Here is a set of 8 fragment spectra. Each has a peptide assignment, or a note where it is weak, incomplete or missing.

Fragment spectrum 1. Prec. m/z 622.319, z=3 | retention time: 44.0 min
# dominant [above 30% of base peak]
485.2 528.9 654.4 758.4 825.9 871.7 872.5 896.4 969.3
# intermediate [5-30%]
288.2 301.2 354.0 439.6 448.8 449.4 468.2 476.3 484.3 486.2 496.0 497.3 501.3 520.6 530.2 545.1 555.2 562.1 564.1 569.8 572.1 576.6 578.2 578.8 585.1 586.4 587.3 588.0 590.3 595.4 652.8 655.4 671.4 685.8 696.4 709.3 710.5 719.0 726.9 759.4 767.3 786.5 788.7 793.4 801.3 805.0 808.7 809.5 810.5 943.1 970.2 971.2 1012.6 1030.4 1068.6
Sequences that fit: {"(+57.02)-FDRGYISPYFINTSK": 0.65}
Precursor neutral mass: 1863.935 Da
Ion assignments: 448.8 -> b7++, 476.3 -> b3 or y8-H2O++, 485.2 -> y8++, 497.3 -> b8++, 528.9 -> y9++, 545.1 -> y5-NH3, 562.1 -> y5, 578.8 -> b9++, 696.4 -> b5, 709.3 -> y6, 809.5 -> b6, 810.5 -> b6 isotope, 872.5 -> y7, 896.4 -> b7, 969.3 -> y8, 970.2 -> y8 isotope

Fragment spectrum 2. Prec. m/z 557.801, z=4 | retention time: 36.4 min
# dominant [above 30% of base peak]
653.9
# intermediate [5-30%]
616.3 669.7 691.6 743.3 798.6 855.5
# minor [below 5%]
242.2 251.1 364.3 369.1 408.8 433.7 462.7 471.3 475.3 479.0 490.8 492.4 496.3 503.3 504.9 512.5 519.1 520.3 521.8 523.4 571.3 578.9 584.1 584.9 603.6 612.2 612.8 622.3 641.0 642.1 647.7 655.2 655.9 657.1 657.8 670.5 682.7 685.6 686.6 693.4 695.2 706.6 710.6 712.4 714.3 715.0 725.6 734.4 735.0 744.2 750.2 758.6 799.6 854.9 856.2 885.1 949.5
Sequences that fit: {"(+57.02)-VILHLKEDQTEYLEERR": 0.35, "VILH(+57.02)LKEDQTEYLEERR": 0.35}
Positional isomers that this scan does not fully resolve.
Precursor neutral mass: 2227.175 Da
Ion assignments for the first candidate: 242.2 -> a2, 616.3 -> y14+++, 653.9 -> y15+++, 669.7 -> y10++, 691.6 -> y16+++, 734.4 -> y11++, 743.3 -> b6-H2O, 744.2 -> b6-H2O isotope, 798.6 -> y12++, 854.9 -> y13++, 885.1 -> b14++, 949.5 -> b15++

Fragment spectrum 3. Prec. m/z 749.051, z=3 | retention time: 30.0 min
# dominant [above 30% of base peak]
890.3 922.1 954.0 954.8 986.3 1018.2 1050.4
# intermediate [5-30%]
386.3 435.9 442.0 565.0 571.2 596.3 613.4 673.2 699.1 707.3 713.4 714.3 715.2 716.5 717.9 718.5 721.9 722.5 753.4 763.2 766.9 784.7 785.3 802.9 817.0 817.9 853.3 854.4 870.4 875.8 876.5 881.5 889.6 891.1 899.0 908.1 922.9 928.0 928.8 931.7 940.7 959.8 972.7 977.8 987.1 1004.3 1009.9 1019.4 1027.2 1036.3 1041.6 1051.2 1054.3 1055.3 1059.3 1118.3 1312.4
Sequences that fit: {"(+57.02)-IRDEM(+15.99)VATEQERTPLQQK": 0.70}
Precursor neutral mass: 2244.131 Da
Ion assignments: 442.0 -> b3, 571.2 -> b4, 613.4 -> y5, 714.3 -> y6, 715.2 -> y6 isotope, 817.0 -> b13++, 853.3 -> y7-NH3, 870.4 -> y7, 922.1 -> b15++, 959.8 -> y16++, 986.3 -> b16++, 1050.4 -> b17++, 1118.3 -> b9

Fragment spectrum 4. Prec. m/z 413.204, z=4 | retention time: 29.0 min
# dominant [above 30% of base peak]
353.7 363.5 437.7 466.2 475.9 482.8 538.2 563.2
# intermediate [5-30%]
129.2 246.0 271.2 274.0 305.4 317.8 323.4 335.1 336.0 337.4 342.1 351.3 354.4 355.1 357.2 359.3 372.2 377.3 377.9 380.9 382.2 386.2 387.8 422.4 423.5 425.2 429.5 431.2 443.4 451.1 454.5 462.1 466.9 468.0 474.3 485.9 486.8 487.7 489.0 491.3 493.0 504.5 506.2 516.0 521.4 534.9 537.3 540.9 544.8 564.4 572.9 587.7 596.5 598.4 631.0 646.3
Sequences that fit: {"(+57.02)-HEERPDEHGFIAR": 0.50, "H(+57.02)EERPDEHGFIAR": 0.10}
Positional isomers that this scan does not fully resolve.
Precursor neutral mass: 1648.787 Da
Ion assignments for the first candidate: 246.0 -> y2, 353.7 -> b5++, 359.3 -> y3, 363.5 -> b8+++, 475.9 -> b7++, 506.2 -> y4, 521.4 -> y9++, 563.2 -> y5, 572.9 -> b9++, 646.3 -> b10++

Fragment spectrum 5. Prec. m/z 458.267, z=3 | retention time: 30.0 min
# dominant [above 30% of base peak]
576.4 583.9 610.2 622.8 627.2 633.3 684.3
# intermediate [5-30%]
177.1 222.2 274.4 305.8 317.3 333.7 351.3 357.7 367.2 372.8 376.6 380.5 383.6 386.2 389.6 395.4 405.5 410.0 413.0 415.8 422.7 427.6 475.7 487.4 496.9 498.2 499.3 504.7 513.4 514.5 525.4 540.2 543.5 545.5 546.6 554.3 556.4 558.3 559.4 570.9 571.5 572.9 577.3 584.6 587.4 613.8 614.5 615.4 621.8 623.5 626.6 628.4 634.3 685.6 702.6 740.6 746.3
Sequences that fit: {"KATVNLLGD(+57.02)EKK": 0.45, "KATVNLLGDE(+57.02)KK": 0.20, "KATVNLLGDEK(+57.02)K": 0.10}
Positional isomers that this scan does not fully resolve.
Precursor neutral mass: 1371.779 Da
Ion assignments for the first candidate: 487.4 -> y8++, 558.3 -> y4-H2O, 576.4 -> y4, 577.3 -> y4 isotope, 587.4 -> y10++, 622.8 -> y11++, 627.2 -> b6, 628.4 -> b6 isotope, 633.3 -> y5, 634.3 -> y5 isotope, 740.6 -> b7, 746.3 -> y6

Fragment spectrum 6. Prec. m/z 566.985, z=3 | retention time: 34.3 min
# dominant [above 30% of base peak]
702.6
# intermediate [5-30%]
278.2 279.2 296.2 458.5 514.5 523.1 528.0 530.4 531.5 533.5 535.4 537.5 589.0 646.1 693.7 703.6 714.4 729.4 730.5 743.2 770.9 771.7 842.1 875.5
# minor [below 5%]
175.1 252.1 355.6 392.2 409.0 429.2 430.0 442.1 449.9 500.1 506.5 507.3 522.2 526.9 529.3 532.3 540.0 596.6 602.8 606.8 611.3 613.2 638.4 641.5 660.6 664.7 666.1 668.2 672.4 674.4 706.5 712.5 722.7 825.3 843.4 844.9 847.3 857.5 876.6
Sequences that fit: {"(+57.02)-THINYGVKGDVAVIR": 0.80, "TH(+57.02)INYGVKGDVAVIR": 0.05}
Positional isomers that this scan does not fully resolve.
Taxon: Mus musculus; Precursor neutral mass: 1697.933 Da
Ion assignments for the first candidate: 175.1 -> y1, 279.2 -> y5++, 296.2 -> b2, 429.2 -> y8++, 514.5 -> b9++ or y14+++, 523.1 -> b4, 646.1 -> y12++, 672.4 -> y6, 702.6 -> y13++, 729.4 -> y7, 730.5 -> y7 isotope, 743.2 -> b6, 857.5 -> y8

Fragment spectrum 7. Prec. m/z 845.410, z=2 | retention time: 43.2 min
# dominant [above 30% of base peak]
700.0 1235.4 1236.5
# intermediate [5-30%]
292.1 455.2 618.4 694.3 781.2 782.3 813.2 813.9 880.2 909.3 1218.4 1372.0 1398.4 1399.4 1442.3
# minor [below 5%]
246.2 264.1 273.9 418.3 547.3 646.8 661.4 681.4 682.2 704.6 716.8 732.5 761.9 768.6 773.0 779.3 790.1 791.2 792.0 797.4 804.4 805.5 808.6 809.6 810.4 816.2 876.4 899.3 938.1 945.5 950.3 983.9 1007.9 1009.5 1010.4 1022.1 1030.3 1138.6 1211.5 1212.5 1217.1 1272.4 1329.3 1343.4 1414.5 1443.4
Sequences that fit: {"(+57.02)-SFYPEEVSSM(+15.99)VLTK": 0.85}
Taxon: Mus musculus; Precursor neutral mass: 1688.805 Da; Order not fixed by the main ion series: S1-F2, P4-E5, E6-V7, S9-V11, T13-K14
Ion assignments: 273.9 -> b2-H2O, 292.1 -> b2, 455.2 -> b3, 618.4 -> y11++, 694.3 -> y6, 700.0 -> y12++, 781.2 -> y7, 909.3 -> b7, 1009.5 -> y9, 1218.4 -> y11-NH3, 1235.4 -> y11, 1236.5 -> y11 isotope, 1329.3 -> b11, 1398.4 -> y12, 1399.4 -> y12 isotope, 1414.5 -> a12, 1442.3 -> b12, 1443.4 -> b12 isotope

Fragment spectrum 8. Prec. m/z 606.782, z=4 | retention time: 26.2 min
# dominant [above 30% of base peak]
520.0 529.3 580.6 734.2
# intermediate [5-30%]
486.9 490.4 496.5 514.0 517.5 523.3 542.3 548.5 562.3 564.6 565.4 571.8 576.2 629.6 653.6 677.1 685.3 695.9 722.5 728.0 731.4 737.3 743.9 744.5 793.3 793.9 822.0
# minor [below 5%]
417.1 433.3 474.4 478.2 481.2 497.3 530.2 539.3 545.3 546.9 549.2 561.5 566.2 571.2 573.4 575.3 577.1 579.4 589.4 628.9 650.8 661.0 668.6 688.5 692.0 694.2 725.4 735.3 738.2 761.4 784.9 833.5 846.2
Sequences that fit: unassigned
Precursor neutral mass: 2423.099 Da

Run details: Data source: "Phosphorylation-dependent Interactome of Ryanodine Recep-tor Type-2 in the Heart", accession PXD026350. Taxonomy: Mus musculus. Sample conditions: material: heart ventricle lysate. The peptides result from digestion with trypsin. Data were collected with CID fragmentation on LTQ Orbitrap Discovery. Fragment tolerance: 0.5 m/z.